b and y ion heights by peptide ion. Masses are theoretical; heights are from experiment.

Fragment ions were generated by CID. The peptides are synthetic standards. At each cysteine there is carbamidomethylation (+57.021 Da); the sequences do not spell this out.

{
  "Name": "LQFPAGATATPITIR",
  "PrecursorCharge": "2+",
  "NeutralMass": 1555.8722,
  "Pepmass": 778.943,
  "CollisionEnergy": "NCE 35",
  "mzs": [242.150,288.203,389.218,557.308,599.388,614.330,658.372,685.367,700.435,722.401,771.472,786.414,857.452,872.520,943.557,958.499,1000.579,1071.616,1168.636,1269.684,1315.737,1382.768],
  "intensities": [0.090,0.010,0.220,0.050,0.290,0.040,0.970,0.160,0.190,0.020,0.120,0.010,0.090,0.290,0.080,0.150,0.150,0.060,1.000,0.010,0.200,0.030],
  "ion": ["b2","y2","b3","b5","y5","b6","y13(2+)","b7","y6","y14(2+)","y7","b8","b9","y8","y9","b10","y10","y11","b12","b13","y13","b14"]
}

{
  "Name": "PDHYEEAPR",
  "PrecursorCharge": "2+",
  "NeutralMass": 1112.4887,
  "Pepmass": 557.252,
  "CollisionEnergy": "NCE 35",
  "mzs": [175.119,272.172,301.151,343.209,350.146,421.669,451.212,472.251,508.725,513.209,601.294,642.252,764.357,771.294,842.332,901.416,1016.443],
  "intensities": [0.010,0.050,0.030,0.110,0.070,0.010,1.000,0.100,0.140,0.270,0.190,0.060,0.280,0.100,0.050,0.110,0.010],
  "ion": ["y1","y2","y5(2+)","y3","b3","b7(2+)","y7(2+)","y4","y8(2+)","b4","y5","b5","y6","b6","b7","y7","y8"]
}

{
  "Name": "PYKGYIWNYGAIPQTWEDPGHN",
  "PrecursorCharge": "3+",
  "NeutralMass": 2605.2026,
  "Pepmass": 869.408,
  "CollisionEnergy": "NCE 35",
  "mzs": [270.120,327.141,389.218,424.194,511.758,539.221,590.755,593.290,609.303,647.297,657.319,668.263,682.815,713.861,722.387,762.388,792.857,826.417,849.879,854.343,908.466,942.919,955.390,969.981,999.461,1022.509,1034.502,1083.449,1092.015,1173.551,1180.502,1185.573,1237.582,1242.594,1293.586,1313.631,1364.623,1421.644,1426.715],
  "intensities": [0.030,0.020,0.030,0.380,0.010,0.040,0.400,0.030,0.030,0.070,0.120,0.040,0.020,0.350,0.160,0.020,0.030,0.050,0.010,0.070,0.080,0.020,0.120,0.030,0.020,0.070,0.060,0.050,1.000,0.010,0.940,0.040,0.020,0.020,0.030,0.100,0.020,0.020,0.450],
  "ion": ["y2","y3","b3","y4","b8(2+)","y5","y10(2+)","b9(2+)","b5","y11(2+)","b11(2+)","y6","y12(2+)","b12(2+)","b6","b13(2+)","y14(2+)","b14(2+)","y15(2+)","y7","b7","y16(2+)","y8","b16(2+)","y17(2+)","b8","b17(2+)","y9","b18(2+)","y20(2+)","y10","b9","b21(2+)","b10","y11","b11","y12","y13","b12"]
}

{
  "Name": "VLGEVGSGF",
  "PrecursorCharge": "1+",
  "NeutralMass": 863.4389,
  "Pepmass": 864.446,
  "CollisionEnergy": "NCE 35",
  "mzs": [270.181,310.140,367.161,399.224,466.230,498.292,555.314,595.272,642.346,652.294,699.367,765.378],
  "intensities": [0.020,0.070,0.140,0.440,1.000,0.880,0.360,0.110,0.470,0.720,0.730,0.150],
  "ion": ["b3","y3","y4","b4","y5","b5","b6","y6","b7","y7","b8","y8"]
}

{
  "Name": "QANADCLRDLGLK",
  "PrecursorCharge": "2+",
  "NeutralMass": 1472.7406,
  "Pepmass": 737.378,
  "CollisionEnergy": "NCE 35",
  "mzs": [317.218,430.302,487.776,500.210,522.730,545.329,607.783,637.830,664.325,673.348,701.430,974.545,1044.453,1089.572,1157.537,1214.558,1274.652,1327.642],
  "intensities": [0.167,1.000,0.417,0.167,0.083,0.250,0.083,0.250,0.333,0.250,0.417,0.500,0.667,0.167,0.083,0.167,0.083,0.167],
  "ion": ["y3","y4","y8(2+)","b5","b9(2+)","y5","b11(2+)","y11(2+)","b12(2+)","y12(2+)","y6","y8","b9","y9","b10","b11","y11","b12"]
}

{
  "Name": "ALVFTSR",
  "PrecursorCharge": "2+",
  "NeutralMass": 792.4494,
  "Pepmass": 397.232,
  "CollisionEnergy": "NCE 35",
  "mzs": [185.128,262.151,284.197,305.171,361.713,363.199,431.265,510.267,532.313,609.336],
  "intensities": [0.420,0.040,0.350,0.230,0.020,0.130,0.060,0.680,0.030,1.000],
  "ion": ["b2","y2","b3","y5(2+)","y6(2+)","y3","b4","y4","b5","y5"]
}